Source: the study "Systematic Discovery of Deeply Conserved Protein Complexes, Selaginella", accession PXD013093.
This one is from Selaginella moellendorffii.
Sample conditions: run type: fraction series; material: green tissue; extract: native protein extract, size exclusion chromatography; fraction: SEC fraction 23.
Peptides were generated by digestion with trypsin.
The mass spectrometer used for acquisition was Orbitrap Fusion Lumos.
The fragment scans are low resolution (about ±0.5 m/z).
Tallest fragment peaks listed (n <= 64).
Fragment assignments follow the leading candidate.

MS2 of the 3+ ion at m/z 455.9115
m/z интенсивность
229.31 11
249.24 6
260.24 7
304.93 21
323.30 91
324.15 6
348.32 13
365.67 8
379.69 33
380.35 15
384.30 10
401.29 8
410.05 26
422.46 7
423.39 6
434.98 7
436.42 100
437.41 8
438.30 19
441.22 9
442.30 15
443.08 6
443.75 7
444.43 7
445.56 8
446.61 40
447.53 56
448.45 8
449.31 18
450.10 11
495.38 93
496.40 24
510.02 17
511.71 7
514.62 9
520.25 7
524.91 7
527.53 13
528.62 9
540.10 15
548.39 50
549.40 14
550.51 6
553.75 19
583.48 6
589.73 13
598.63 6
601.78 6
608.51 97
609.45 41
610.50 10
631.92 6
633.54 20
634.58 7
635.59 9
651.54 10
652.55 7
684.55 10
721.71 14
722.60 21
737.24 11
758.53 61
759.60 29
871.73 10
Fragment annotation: 348.32 [y4] | 495.38 [y5] | 608.51 [y6] | 304.93 [y6^2] | 410.05 [y8^2] | 401.29 [b3] | 548.39 [b4] | 323.30 [b5^2] | 758.53 [b6] | 379.69 [b6^2] | 871.73 [b7] | 436.42 [b7^2] | 510.02 [b8^2] | 553.75 [b9^2] | 384.30 [b3-17] | 496.40 [y5+i] | 549.40 [b4+i] | 609.45 [y6+i] | 759.60 [b6+i]
Assignment: REDFPLIFSGGK (near certain)
Monoisotopic mass: 1364.7089 Da; Intensity explained: 60%; Backbone bonds with an ion: 7 of 11